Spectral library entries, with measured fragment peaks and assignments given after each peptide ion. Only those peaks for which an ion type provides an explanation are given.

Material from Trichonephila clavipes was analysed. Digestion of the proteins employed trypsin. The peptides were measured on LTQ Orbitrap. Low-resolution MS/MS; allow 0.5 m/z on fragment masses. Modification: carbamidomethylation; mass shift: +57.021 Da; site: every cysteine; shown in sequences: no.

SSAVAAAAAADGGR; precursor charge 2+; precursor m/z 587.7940
215.22; 5 [y2-NH3]
232.10; 6 [y2]
289.27; 32 [y3]
345.28; 8 [b4]
398.09; 6 [b5-H2O]
404.30; 97 [y4]
416.23; 12 [b5]
457.20; 16 [y5-H2O]
469.21; 12 [b6-H2O]
475.32; 100 [y5]
487.20; 23 [b6]
528.40; 8 [y6-H2O]
540.17; 15 [b7-H2O]
546.26; 92 [y6]
558.18; 50 [b7]
578.80; 37 [prec-H2O++]
611.27; 21 [b8-H2O]
617.30; 66 [y7]
629.16; 69 [b8]
688.36; 42 [y8]
700.30; 86 [b9]
759.47; 33 [y9]
771.26; 94 [b10]
830.47; 34 [y10]
886.45; 29 [b11]
How sure: 0.99

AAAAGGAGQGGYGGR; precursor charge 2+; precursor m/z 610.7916
232.22; 4 [y2]
257.17; 3 [a4]
267.04; 10 [b4-H2O]
271.13; 2 [y3-H2O]
284.98; 9 [b4]
289.16; 17 [y3]
314.19; 4 [a5]
342.30; 7 [b5]
399.21; 13 [b6]
442.21; 9 [a7]
452.41; 29 [y4]
470.16; 43 [b7]
504.23; 36 [y12++]
509.43; 24 [y5]
527.28; 7 [b8]
539.80; 47 [y13++]
566.33; 58 [y6]
567.16; 3 [y6 isotope]
601.98; 62 [prec-H2O++]
637.28; 20 [b9-H2O]
655.30; 25 [b9]
656.42; 1 [b9 isotope]
677.33; 4 [y7-NH3]
694.46; 26 [y7]
751.38; 100 [y8]
769.32; 7 [b11]
822.50; 24 [y9]
879.45; 52 [y10]
880.55; 2 [y10 isotope]
914.47; 7 [b12-H2O]
932.40; 22 [b12]
936.46; 84 [y11]
937.56; 3 [y11 isotope]
1007.56; 10 [y12]
1028.37; 2 [b14-H2O]
1046.40; 6 [b14]
How sure: 0.99